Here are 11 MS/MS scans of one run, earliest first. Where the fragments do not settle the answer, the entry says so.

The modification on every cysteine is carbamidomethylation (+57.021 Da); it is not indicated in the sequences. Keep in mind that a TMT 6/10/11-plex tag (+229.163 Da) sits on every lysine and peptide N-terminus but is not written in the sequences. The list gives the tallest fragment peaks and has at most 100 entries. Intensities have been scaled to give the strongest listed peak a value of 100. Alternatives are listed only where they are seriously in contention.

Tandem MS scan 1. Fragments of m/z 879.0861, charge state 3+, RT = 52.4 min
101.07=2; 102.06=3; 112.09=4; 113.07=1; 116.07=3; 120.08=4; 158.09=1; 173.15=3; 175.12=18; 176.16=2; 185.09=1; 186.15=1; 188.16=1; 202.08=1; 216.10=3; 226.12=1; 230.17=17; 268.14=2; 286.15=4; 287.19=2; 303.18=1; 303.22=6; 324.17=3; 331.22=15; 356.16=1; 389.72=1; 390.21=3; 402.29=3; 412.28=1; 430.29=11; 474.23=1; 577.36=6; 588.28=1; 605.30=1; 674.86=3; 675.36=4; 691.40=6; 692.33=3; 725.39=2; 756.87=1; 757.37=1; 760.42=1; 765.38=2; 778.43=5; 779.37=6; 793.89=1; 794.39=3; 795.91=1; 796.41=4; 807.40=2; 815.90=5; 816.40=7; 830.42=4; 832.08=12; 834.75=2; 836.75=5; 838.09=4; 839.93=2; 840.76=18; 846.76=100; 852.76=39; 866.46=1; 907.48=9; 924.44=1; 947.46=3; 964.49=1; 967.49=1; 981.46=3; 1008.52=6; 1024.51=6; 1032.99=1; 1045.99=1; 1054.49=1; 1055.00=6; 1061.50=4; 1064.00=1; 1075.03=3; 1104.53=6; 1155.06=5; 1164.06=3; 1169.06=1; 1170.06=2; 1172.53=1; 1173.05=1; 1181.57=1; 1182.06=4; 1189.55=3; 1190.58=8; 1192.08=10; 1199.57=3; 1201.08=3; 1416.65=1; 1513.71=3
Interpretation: TVFNSETPSRQNS[+79.9663]VSSNTSQR [0.99]
Cleavages seen: 15 of 20
Organism: Mus musculus
Peak identities: 101.07 [Imm-Q]; 102.06 [Imm-E]; 112.09 [Imm-R-NH3]; 120.08 [Imm-F]; 158.09 [y1-NH3]; 175.12 [y1]; 230.17 [cleaved tag]; 286.15 [y2-NH3]; 303.18 [y2]; 303.22 [a1]; 331.22 [b1]; 390.21 [y3]; 402.29 [a2]; 412.28 [b2-H2O]; 430.29 [b2]; 474.23 [y4-NH3]; 577.36 [b3]; 588.28 [y5-NH3]; 605.30 [y5]; 674.86 [b10 2+]; 675.36 [b10 2+ M+1]; 691.40 [b4]; 692.33 [y6]; 760.42 [b5-H2O]; 765.38 [y14-H3PO4 2+]; 778.43 [b5]; 779.37 [y7]; 795.91 [b12 2+]; 815.90 [y15-H3PO4 2+]; 816.40 [y15-H3PO4 2+ M+1]; 830.42 [b13-H3PO4 2+]; 907.48 [b6]; 947.46 [y9-H3PO4]; 1008.52 [b7]; 1054.49 [y19-H3PO4 2+]; 1061.50 [y10-H3PO4]; 1064.00 [b17-H2O 2+]; 1189.55 [y11-H3PO4]

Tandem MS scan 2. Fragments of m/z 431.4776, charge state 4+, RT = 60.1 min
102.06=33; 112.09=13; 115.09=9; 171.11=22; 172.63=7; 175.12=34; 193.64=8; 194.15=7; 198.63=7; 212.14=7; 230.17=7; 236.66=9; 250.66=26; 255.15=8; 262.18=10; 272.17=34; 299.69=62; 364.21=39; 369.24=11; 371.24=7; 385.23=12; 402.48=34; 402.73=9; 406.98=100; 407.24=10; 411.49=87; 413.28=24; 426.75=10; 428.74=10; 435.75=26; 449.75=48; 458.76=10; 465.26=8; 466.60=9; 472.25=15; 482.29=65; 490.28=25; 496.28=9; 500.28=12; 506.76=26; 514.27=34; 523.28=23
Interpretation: RNLS[+79.9663]SEEVARPR [0.70] / RNLSS[+79.9663]EEVARPR [0.25]
Organism: Mus musculus
Peak identities for the first candidate: 102.06 [Imm-E]; 112.09 [Imm-R-NH3]; 171.11 [VA internal]; 175.12 [y1]; 193.64 [b1 2+]; 230.17 [cleaved tag]; 250.66 [b2 2+]; 255.15 [y2-NH3]; 272.17 [y2]; 299.69 [y5 2+]; 364.21 [y6 2+]; 385.23 [b5-H3PO4 2+]; 406.98 [precursor-H3PO4 4+]; 407.24 [precursor-H3PO4 4+ M+1]; 428.74 [y7 2+]; 449.75 [b6-H3PO4 2+]; 472.25 [y8 2+]; 482.29 [y4-NH3]; 506.76 [y9-H3PO4 2+]; 514.27 [b7-H3PO4 2+]

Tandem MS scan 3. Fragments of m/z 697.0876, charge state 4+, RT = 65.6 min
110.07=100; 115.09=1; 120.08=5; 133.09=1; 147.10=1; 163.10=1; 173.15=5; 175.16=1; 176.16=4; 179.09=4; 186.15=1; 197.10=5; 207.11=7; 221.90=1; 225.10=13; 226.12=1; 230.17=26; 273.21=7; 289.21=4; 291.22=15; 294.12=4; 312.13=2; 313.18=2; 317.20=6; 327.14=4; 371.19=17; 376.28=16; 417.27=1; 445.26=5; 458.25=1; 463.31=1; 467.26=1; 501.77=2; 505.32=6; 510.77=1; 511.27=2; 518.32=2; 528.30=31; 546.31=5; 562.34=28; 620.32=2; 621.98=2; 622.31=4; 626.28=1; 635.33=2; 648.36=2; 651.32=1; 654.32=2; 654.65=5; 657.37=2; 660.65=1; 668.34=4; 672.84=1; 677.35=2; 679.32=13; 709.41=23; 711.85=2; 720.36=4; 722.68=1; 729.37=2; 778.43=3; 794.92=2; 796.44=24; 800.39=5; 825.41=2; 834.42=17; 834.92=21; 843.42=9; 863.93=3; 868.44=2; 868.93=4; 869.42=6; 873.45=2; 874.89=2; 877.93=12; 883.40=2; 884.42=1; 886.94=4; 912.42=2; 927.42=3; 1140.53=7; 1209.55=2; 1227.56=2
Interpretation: SQT[+79.9663]PQDTNRAEIDSHSFGEK [0.85] / SQTPQDT[+79.9663]NRAEIDSHSFGEK [0.10]
Cleavages seen: 10 of 19
Organism: Mus musculus
Peak identities for the first candidate: 110.07 [Imm-H]; 120.08 [Imm-F]; 197.10 [SH-CO internal]; 225.10 [SH internal]; 226.12 [PQ internal]; 230.17 [cleaved tag]; 289.21 [a1]; 294.12 [SHS-H2O internal]; 312.13 [SHS internal]; 317.20 [b1]; 376.28 [y1]; 417.27 [a2]; 445.26 [b2]; 458.25 [y6-H2O 2+]; 467.26 [y6 2+]; 501.77 [y7-H2O 2+]; 505.32 [y2]; 510.77 [y7 2+]; 528.30 [b3-H3PO4]; 562.34 [y3]; 620.32 [b9-H3PO4 2+]; 626.28 [b3]; 709.41 [y4]; 720.36 [b11-H3PO4 2+]; 778.43 [y5-H2O]; 796.44 [y5]; 834.42 [b13-H3PO4 2+]; 834.92 [b13-H3PO4 2+ M+1]; 868.44 [b6-H3PO4]; 874.89 [b13-NH3 2+]; 877.93 [b14-H3PO4 2+]; 883.40 [b13 2+]

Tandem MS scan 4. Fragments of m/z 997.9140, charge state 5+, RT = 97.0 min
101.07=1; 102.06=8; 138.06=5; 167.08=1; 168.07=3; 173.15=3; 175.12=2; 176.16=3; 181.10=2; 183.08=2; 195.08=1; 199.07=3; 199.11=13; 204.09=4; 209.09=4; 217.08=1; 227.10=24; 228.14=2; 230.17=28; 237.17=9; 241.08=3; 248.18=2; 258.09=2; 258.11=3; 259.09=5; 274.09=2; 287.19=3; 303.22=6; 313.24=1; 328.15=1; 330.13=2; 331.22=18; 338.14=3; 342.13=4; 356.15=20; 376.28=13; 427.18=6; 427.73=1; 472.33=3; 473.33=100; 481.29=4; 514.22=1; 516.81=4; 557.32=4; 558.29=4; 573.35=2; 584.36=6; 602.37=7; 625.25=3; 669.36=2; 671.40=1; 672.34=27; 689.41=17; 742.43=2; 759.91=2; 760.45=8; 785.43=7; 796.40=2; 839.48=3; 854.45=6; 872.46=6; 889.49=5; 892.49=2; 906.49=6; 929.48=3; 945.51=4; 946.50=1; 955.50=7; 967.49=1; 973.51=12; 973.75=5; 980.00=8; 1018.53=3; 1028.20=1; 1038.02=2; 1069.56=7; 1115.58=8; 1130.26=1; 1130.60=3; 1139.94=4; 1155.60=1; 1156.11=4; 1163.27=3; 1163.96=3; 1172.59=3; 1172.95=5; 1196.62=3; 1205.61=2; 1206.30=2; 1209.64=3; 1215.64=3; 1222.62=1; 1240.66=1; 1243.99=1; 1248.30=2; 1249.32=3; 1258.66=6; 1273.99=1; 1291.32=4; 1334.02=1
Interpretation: TPEDISTPPEGTKPCLQTPVTSERGS[+79.9663]PIVQEPEEASEPK [0.45] / TPEDISTPPEGTKPCLQT[+79.9663]PVTSERGSPIVQEPEEASEPK [0.25] / TPEDISTPPEGTKPCLQTPVTS[+79.9663]ERGSPIVQEPEEASEPK [0.10] / TPEDISTPPEGTKPCLQTPVT[+79.9663]SERGSPIVQEPEEASEPK [0.05]
Organism: Mus musculus
Peak identities for the first candidate: 101.07 [Imm-Q]; 102.06 [Imm-E]; 181.10 [TP-H2O internal]; 199.07 [SE-H2O internal]; 199.11 [TP internal]; 209.09 [PE-H2O internal]; 217.08 [SE internal]; 227.10 [PE internal]; 228.14 [VQ internal]; 230.17 [cleaved tag]; 237.17 [y2 2+]; 241.08 [EE-H2O internal]; 258.09 [PC internal]; 258.11 [QE internal]; 259.09 [EE internal]; 303.22 [a1]; 330.13 [EEA internal]; 331.22 [b1]; 338.14 [EPE-H2O internal]; 342.13 [PED internal]; 356.15 [EPE internal]; 376.28 [y1]; 427.18 [PEEA internal]; 473.33 [y2]; 514.22 [PEEAS internal]; 557.32 [b3]; 558.29 [y8 2+]; 584.36 [y3-H2O]; 602.37 [y3]; 671.40 [y4-H2O]; 672.34 [b4]; 689.41 [y4]; 742.43 [y5-H2O]; 760.45 [y5]; 785.43 [b5]; 839.48 [PPEGTK internal]; 854.45 [b6-H2O]; 872.46 [b6]; 889.49 [y6]; 906.49 [b13 2+]; 945.51 [a7]; 946.50 [b14-NH3 2+]; 955.50 [b7-H2O]; 973.51 [b7]; 1018.53 [y7]; 1115.58 [y8]; 1155.60 [b17 2+]

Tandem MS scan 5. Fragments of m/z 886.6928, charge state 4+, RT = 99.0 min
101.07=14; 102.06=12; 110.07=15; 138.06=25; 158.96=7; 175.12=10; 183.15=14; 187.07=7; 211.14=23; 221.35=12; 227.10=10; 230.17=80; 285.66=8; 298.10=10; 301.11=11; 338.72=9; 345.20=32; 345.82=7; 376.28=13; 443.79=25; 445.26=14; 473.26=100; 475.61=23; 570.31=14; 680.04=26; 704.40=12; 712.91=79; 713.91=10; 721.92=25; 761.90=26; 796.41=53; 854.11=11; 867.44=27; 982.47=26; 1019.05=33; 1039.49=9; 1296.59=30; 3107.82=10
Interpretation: DQPPEADGQELPLEASDPESRS[+79.9663]PLSGRK [0.70] / DQPPEADGQELPLEASDPES[+79.9663]RSPLSGRK [0.20]
Organism: Mus musculus
Peak identities for the first candidate: 101.07 [Imm-Q]; 102.06 [Imm-E]; 183.15 [LP-CO internal]; 187.07 [AD internal]; 211.14 [LP internal]; 227.10 [PE internal]; 230.17 [cleaved tag]; 301.11 [DGQ internal]; 338.72 [y4 2+]; 345.20 [b1]; 376.28 [y1]; 443.79 [y6 2+]; 445.26 [a2]; 473.26 [b2]; 570.31 [b3]; 712.91 [y11-H3PO4 2+]; 761.90 [y11 2+]; 796.41 [b5]; 867.44 [b6]; 982.47 [b7]; 1019.05 [y17-H3PO4 2+]; 1039.49 [b8]; 1296.59 [b10]

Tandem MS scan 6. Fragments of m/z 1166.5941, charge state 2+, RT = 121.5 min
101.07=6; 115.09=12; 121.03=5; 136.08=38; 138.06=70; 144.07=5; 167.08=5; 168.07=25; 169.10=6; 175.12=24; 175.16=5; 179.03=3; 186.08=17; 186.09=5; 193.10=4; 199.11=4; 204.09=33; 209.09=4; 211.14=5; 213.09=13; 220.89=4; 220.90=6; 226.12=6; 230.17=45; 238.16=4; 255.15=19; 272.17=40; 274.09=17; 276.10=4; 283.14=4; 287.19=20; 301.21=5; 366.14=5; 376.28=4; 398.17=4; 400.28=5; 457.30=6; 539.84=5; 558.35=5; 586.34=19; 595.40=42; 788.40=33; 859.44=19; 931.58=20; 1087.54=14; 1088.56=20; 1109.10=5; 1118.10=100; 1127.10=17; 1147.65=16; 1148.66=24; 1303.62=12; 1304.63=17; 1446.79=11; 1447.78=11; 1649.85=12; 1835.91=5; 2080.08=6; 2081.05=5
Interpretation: GLGESDALDSEPAVS[+79.9663]PLLPR [0.99]
Cleavages seen: 11 of 19
Organism: Mus musculus
Peak identities: 175.12 [y1]; 230.17 [cleaved tag]; 255.15 [y2-NH3]; 272.17 [y2]; 287.19 [b1]; 400.28 [b2]; 457.30 [b3]; 558.35 [a4]; 586.34 [b4]; 595.40 [y5]; 788.40 [b6]; 859.44 [b7]; 931.58 [y9-H3PO4]; 1087.54 [b9]; 1147.65 [y11-H3PO4]; 1303.62 [b11]; 1304.63 [b11 M+1]; 1446.79 [y14-H3PO4]

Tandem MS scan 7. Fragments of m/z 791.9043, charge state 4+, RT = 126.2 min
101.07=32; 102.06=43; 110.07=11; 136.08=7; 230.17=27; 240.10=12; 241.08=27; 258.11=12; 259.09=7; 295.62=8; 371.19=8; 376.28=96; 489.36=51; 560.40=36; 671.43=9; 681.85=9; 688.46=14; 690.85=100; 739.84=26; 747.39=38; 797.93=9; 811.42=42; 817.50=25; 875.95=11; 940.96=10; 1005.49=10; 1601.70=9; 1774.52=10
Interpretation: RVPS[+79.9663]PVSSEDDLQEEEQLEQAIK [0.50] / RVPSPVSS[+79.9663]EDDLQEEEQLEQAIK [0.20] / RVPSPVS[+79.9663]SEDDLQEEEQLEQAIK [0.20]
Organism: Mus musculus
Peak identities for the first candidate: 101.07 [Imm-Q]; 102.06 [Imm-E]; 230.17 [cleaved tag]; 240.10 [QE-H2O internal]; 241.08 [EE-H2O internal]; 258.11 [QE internal]; 259.09 [EE internal]; 371.19 [LQE internal]; 376.28 [y1]; 489.36 [y2]; 560.40 [y3]; 671.43 [y4-NH3]; 688.46 [y4]; 690.85 [b11-H3PO4 2+]; 739.84 [b11 2+]; 747.39 [b12-H3PO4 2+]; 811.42 [b13-H3PO4 2+]; 817.50 [y5]; 875.95 [b14-H3PO4 2+]

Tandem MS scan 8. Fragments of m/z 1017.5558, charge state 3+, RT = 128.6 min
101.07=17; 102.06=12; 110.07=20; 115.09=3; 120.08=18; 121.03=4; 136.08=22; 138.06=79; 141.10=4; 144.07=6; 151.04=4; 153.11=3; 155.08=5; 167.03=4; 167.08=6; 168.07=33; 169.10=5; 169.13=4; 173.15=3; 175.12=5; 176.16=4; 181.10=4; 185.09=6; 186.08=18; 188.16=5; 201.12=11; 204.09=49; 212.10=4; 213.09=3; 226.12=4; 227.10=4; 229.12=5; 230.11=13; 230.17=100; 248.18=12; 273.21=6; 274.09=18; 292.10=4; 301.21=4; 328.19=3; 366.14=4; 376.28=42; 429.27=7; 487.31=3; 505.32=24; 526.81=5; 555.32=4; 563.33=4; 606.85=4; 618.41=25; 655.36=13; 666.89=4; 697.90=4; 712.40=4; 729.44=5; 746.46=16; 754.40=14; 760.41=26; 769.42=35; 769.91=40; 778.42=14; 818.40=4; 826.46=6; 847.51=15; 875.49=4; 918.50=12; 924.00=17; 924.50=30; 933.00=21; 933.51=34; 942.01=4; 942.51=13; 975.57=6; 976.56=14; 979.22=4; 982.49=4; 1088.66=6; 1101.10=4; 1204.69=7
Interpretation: AQALRGPETSS[+79.9663]LDLVDIQTQLEK [0.50] / AQALRGPETS[+79.9663]SLDLVDIQTQLEK [0.25] / AQALRGPET[+79.9663]SSLDLVDIQTQLEK [0.10]
Organism: Mus musculus
Peak identities for the first candidate: 101.07 [Imm-Q]; 102.06 [Imm-E]; 230.17 [cleaved tag]; 273.21 [a1]; 301.21 [b1]; 328.19 [DLV internal]; 376.28 [y1]; 429.27 [b2]; 487.31 [y2-H2O]; 505.32 [y2]; 526.81 [b8 2+]; 618.41 [y3]; 655.36 [b11-H3PO4 2+]; 729.44 [y4-NH3]; 746.46 [y4]; 769.42 [b13-H3PO4 2+]; 769.91 [b13-H3PO4 2+ M+1]; 818.40 [b13 2+]; 847.51 [y5]; 875.49 [b15-H3PO4 2+]; 933.00 [b16-H3PO4 2+]; 933.51 [b16-H3PO4 2+ M+1]; 975.57 [y6]; 1088.66 [y7]

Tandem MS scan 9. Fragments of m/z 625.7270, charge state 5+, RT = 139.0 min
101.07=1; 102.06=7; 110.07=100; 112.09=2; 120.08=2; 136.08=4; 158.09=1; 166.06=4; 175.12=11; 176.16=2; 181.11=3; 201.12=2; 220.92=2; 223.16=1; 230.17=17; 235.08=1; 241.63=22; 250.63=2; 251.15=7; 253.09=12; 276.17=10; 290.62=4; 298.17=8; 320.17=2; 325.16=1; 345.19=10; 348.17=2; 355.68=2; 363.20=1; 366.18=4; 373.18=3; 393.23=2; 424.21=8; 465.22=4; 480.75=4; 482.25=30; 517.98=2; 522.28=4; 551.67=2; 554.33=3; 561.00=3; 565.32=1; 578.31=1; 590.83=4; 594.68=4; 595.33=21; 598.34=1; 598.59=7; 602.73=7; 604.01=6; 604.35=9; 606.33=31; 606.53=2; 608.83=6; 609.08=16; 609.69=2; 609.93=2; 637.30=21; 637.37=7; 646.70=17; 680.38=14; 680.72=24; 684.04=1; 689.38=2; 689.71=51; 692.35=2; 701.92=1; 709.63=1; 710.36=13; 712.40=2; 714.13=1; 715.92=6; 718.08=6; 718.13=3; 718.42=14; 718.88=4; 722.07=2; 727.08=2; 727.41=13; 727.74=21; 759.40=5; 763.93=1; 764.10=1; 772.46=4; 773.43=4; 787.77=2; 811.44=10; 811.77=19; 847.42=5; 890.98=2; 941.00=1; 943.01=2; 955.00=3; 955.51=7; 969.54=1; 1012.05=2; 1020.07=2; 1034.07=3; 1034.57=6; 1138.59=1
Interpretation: YEDIKSKEEQELHDIHS[+79.9663]TR [0.95]
Cleavages seen: 14 of 18
Organism: Mus musculus
Peak identities: 101.07 [Imm-Q]; 102.06 [Imm-E]; 110.07 [Imm-H]; 112.09 [Imm-R-NH3]; 136.08 [Imm-Y]; 158.09 [y1-NH3]; 175.12 [y1]; 223.16 [LH-CO internal]; 230.17 [cleaved tag]; 241.63 [y4-H3PO4 2+]; 251.15 [LH internal]; 253.09 [HD internal]; 276.17 [y2]; 290.62 [y4 2+]; 298.17 [y5-H3PO4 2+]; 345.19 [y3-H3PO4]; 355.68 [y6-H3PO4 2+]; 366.18 [LHD internal]; 393.23 [b1]; 424.21 [y7-H3PO4 2+]; 480.75 [y8-H3PO4 2+]; 482.25 [y4-H3PO4]; 517.98 [b7 3+]; 522.28 [b2]; 554.33 [b5 2+]; 561.00 [b8 3+]; 595.33 [y5-H3PO4]; 604.01 [b9 3+]; 604.35 [b9 3+ M+1]; 637.30 [b3]; 646.70 [b10 3+]; 689.71 [b11 3+]; 710.36 [y6-H3PO4]; 727.41 [b12 3+]; 727.74 [b12 3+ M+1]; 811.44 [b14 3+]; 811.77 [b14 3+ M+1]; 847.42 [y7-H3PO4]; 969.54 [b10 2+]; 1034.07 [b11 2+]; 1034.57 [b11 2+ M+1]

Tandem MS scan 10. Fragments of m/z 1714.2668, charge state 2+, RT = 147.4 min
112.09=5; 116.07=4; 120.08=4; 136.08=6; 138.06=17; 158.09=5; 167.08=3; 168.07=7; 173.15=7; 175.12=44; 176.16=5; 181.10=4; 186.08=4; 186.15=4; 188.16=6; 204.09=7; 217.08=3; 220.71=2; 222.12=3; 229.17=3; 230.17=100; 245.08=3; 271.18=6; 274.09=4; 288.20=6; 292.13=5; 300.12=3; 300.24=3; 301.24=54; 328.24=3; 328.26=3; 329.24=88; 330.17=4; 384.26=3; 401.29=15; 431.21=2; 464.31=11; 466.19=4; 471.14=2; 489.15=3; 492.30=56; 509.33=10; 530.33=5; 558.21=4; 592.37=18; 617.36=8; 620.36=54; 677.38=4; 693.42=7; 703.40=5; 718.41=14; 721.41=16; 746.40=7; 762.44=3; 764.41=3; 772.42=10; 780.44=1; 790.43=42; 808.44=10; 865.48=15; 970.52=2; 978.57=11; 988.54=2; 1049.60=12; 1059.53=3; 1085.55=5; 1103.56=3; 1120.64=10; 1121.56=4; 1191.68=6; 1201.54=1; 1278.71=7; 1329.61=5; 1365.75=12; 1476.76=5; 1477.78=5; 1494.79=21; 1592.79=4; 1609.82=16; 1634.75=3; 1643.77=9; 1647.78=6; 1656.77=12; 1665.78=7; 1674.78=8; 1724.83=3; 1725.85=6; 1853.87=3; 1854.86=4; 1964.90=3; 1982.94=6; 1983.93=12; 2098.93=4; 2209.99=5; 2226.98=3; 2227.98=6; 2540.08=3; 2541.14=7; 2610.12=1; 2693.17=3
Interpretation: VYQTSPT[+79.9663]DEDEEDDESSAAALFTSELLR [0.70] / VYQTS[+79.9663]PTDEDEEDDESSAAALFTSELLR [0.25]
Organism: Mus musculus
Peak identities for the first candidate: 112.09 [Imm-R-NH3]; 120.08 [Imm-F]; 136.08 [Imm-Y]; 158.09 [y1-NH3]; 175.12 [y1]; 217.08 [ES internal]; 230.17 [cleaved tag]; 245.08 [DE internal]; 271.18 [y2-NH3]; 288.20 [y2]; 292.13 [YQ internal]; 301.24 [a1]; 329.24 [b1]; 330.17 [SEL internal]; 384.26 [y3-NH3]; 401.29 [y3]; 431.21 [TSEL internal]; 464.31 [a2]; 489.15 [DEDE internal]; 492.30 [b2]; 530.33 [y4]; 592.37 [a3]; 617.36 [y5]; 620.36 [b3]; 693.42 [a4]; 703.40 [b4-H2O]; 718.41 [y6]; 721.41 [b4]; 780.44 [a5]; 790.43 [b5-H2O]; 808.44 [b5]; 865.48 [y7]; 978.57 [y8]; 988.54 [b7-H3PO4]; 1049.60 [y9]; 1103.56 [b8-H3PO4]; 1120.64 [y10]; 1191.68 [y11]; 1201.54 [b8]; 1278.71 [y12]; 1476.76 [y14-H2O]; 1494.79 [y14]; 1592.79 [y15-NH3]; 1609.82 [y15]; 1724.83 [y16]; 1853.87 [y17]; 1854.86 [y17 M+1]; 1964.90 [y18-H2O]; 1982.94 [y18]; 1983.93 [y18 M+1]; 2209.99 [y20-NH3]; 2226.98 [y20]; 2227.98 [y20 M+1]

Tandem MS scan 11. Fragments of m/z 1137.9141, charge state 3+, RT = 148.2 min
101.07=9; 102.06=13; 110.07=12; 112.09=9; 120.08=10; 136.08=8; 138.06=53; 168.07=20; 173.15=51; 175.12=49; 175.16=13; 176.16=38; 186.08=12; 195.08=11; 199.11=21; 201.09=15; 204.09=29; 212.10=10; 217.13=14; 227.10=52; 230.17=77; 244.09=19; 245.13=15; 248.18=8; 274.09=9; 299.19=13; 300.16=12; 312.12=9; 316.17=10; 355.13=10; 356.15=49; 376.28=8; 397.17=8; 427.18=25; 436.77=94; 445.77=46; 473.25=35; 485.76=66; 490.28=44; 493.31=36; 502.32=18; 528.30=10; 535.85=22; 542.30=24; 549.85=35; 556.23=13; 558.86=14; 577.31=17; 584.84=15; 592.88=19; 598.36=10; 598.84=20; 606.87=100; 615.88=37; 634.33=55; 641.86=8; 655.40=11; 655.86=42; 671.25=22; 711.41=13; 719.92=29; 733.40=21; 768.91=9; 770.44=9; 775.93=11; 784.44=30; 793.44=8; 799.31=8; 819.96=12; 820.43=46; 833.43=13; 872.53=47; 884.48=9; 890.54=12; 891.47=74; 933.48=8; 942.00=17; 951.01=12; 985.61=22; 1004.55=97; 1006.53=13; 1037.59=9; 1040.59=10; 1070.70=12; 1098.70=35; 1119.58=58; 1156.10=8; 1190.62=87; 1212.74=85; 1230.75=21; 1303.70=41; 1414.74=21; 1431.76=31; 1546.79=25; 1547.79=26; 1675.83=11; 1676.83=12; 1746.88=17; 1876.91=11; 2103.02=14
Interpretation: S[+79.9663]KTDLLNPEEAEDQLADIASVGSPFAR [0.98]
Cleavages seen: 21 of 26
Organism: Mus musculus
Peak identities: 101.07 [Imm-Q]; 102.06 [Imm-E]; 112.09 [Imm-R-NH3]; 120.08 [Imm-F]; 175.12 [y1]; 199.11 [PE-CO internal]; 201.09 [EA internal]; 212.10 [NP internal]; 217.13 [PF-CO internal]; 227.10 [PE internal]; 230.17 [cleaved tag]; 244.09 [DQ internal]; 245.13 [PF internal]; 300.16 [LAD internal]; 316.17 [PFA internal]; 356.15 [PEE internal]; 397.17 [b1]; 427.18 [PEEA internal]; 436.77 [b4-H3PO4 2+]; 473.25 [y4-NH3]; 485.76 [b4 2+]; 490.28 [y4]; 493.31 [b5-H3PO4 2+]; 542.30 [b5 2+]; 549.85 [b6-H3PO4 2+]; 556.23 [PEEAE internal]; 577.31 [y5]; 598.84 [b6 2+]; 606.87 [b7-H3PO4 2+]; 634.33 [y6]; 655.40 [b8-H3PO4 2+]; 655.86 [b7 2+]; 671.25 [PEEAED internal]; 719.92 [b9-H3PO4 2+]; 733.40 [y7]; 768.91 [b9 2+]; 784.44 [b10-H3PO4 2+]; 819.96 [b11-H3PO4 2+]; 820.43 [y8]; 833.43 [b10 2+]; 872.53 [b4-H3PO4]; 884.48 [b12-H3PO4 2+]; 891.47 [y9]; 942.00 [b13-H3PO4 2+]; 985.61 [b5-H3PO4]; 1004.55 [y10]; 1098.70 [b6-H3PO4]; 1119.58 [y11]; 1190.62 [y12]; 1212.74 [b7-H3PO4]; 1303.70 [y13]; 1414.74 [y14-NH3]; 1431.76 [y14]; 1546.79 [y15]; 1547.79 [y15 M+1]; 1675.83 [y16]; 1676.83 [y16 M+1]; 1746.88 [y17]

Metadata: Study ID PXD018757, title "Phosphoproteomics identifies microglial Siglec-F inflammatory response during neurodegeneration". Origin (species): Mus musculus. Recorded for this sample: method: TMT labelled, phosphopeptide enrichment, LC-MS/MS. Peptides were generated by digestion with trypsin. Peptide fragmentation: HCD.